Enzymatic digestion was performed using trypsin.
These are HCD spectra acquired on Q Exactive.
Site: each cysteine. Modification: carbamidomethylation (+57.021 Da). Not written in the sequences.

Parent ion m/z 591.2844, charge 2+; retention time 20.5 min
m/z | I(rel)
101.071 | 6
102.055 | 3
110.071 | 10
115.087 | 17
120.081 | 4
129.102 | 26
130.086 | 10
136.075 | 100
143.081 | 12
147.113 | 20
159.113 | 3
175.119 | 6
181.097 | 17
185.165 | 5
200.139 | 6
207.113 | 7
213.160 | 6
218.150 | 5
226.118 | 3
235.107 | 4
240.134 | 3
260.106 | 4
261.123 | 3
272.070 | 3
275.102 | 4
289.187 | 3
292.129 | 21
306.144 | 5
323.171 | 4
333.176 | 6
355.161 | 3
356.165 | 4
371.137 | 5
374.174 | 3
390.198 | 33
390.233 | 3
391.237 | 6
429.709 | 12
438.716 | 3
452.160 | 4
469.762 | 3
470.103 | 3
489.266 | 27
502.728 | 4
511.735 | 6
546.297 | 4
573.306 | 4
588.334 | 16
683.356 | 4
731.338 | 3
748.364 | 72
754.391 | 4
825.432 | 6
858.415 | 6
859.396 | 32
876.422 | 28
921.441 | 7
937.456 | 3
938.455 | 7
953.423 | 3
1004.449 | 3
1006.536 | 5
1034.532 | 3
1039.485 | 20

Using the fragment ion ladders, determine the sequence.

A neutral mass of 1180.554 Da follows from the precursor at m/z 591.2844 with charge 2+.

y series, C-terminal end first, starting from the mass of water plus a proton (19.018):
y1 147.113: +128.095 = K
y 333.176: +186.063 = tentatively W, or A + D, or E + G, order unknown
y 390.198: +57.022 = G
y 489.266: +99.068 = V
y 588.334: +99.068 = V
y 748.364: +160.030 = C(+57.02)
y 876.422: +128.058 = Q
y 1039.485: +163.063 = Y
How far from the last y ion to MH+? 142.08 = perhaps A + A

b ladder, starting at 1.007 for a proton, read from the N-terminus:
b2 143.081: +142.074 = perhaps A + A
b3 306.144: +163.063 = Y

The steps fix (142.074 Da)YQCVVG(186.063 Da)K, where a mass stands for residues that they leave open.

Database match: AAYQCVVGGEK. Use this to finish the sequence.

AA weighs 142.074, for the gap of 142.074.
GE weighs 186.064, for the gap of 186.063.
Its calculated mass is 1180.555 Da, and the precursor gives 1180.554.

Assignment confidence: secure
Peak annotations:
147.113  y1
333.176  y3
390.198  y4
489.266  y5
588.334  y6
748.364  y7
876.422  y8
438.716  y8 2+
1039.485  y9
143.081  b2
306.144  b3
129.102  y1-H2O
130.086  y1-NH3
731.338  y7-NH3
858.415  y8-H2O
859.396  y8-NH3
429.709  y8-H2O 2+
511.735  y9-NH3 2+
115.087  a2
207.113  int AY-CO
235.107  int AY
260.106  int CV
292.129  int YQ
452.160  int YQC
101.071  imm(Q)
102.055  imm(E)
136.075  imm(Y)